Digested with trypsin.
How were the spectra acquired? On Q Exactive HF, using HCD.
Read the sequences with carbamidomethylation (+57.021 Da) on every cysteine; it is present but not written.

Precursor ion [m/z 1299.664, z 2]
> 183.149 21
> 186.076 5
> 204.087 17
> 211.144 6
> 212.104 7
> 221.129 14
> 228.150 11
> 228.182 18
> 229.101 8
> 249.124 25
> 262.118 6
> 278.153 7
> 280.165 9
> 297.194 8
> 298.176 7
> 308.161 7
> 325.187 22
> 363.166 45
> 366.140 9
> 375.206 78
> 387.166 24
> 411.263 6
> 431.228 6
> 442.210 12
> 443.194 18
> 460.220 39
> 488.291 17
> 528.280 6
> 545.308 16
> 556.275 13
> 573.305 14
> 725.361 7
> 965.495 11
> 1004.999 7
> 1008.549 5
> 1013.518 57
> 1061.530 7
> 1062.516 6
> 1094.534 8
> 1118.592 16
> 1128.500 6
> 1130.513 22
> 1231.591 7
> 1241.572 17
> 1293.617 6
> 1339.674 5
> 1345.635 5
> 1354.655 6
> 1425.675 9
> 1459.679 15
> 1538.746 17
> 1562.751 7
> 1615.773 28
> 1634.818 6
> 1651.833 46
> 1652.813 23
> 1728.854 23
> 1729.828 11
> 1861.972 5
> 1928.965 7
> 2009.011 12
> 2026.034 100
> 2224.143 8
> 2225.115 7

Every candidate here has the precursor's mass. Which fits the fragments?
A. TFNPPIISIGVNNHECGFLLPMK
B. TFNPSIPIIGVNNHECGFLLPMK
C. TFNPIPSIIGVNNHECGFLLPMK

Option C, TFNPIPSIIGVNNHECGFLLPMK.

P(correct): 99%
Ion assignments: 278.153 y2, 375.206 y3, 488.291 y4, 965.495 y8, 1094.534 y9, 1231.591 y10, 1345.635 y11, 1459.679 y12, 1615.773 y14, 1728.854 y15, 1928.965 y17, 2026.034 y18, 1013.518 y18^2+, 1118.592 y20^2+, 249.124 b2, 363.166 b3, 460.220 b4, 573.305 b5, 2224.143 b20, 2009.011 y18-NH3, 1004.999 y18-NH3^2+, 442.210 b4-H2O, 443.194 b4-NH3, 556.275 b5-NH3, 221.129 a2, 545.308 a5, 183.149 PI-CO internal, 211.144 PI internal, 212.104 NP internal, 229.101 PM internal, 262.118 FN internal, 280.165 IPS-H2O internal, 298.176 IPS internal, 325.187 NPI internal, 411.263 IPSI internal